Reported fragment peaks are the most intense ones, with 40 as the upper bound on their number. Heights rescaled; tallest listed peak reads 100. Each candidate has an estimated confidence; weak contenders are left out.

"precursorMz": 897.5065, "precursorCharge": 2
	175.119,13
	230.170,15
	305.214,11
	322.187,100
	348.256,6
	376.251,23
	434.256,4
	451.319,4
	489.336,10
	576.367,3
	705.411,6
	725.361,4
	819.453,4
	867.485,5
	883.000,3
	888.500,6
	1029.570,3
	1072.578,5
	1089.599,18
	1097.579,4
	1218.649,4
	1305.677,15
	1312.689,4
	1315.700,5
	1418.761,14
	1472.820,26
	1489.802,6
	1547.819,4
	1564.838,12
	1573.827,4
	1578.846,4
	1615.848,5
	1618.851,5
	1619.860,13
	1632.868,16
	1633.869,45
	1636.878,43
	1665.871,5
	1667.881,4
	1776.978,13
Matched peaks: 175.119 y1 +R; 322.187 y2 +F; 1089.599 y6; 1218.649 y7 +E; 1305.677 y8 +S; 1418.761 y9 +I; 376.251 b1 +[+304.2071]-A; 489.336 b2 +I; 576.367 b3 +S; 705.411 b4 +E; 1472.820 b8; 1072.578 y6-NH3; 348.256 a1; 888.500 prec-H2O²⁺; 305.214 intact tag
Suggested sequence: [+304.2071]-AISEGYK[+304.2071]DFR, very high, 99%
Modifications: a TMTpro tag on the N-terminus and a TMTpro tag on K7
Molecular formula: C69[13C]14H130N16[15N]4O23
Theoretical neutral mass: 1792.9969 Da
Error: +0.9 ppm
Matched intensity: 53%
Backbone bonds with an ion: 6 of 9
Protein's organism: Mus musculus
Observed mass: 1792.998 Da

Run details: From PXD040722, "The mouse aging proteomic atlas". Sample organism: Mus musculus. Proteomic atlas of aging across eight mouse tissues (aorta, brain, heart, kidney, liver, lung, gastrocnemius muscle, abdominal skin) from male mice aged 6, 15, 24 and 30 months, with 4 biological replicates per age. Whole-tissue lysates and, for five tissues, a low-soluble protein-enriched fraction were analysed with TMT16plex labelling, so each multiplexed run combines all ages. Experimental condition: strain: C57BL/6J; genotype: wild type; mixed in run: ages 6, 15, 24 and 30 months. The protease here was trypsin. The instrument used was Orbitrap Fusion Lumos.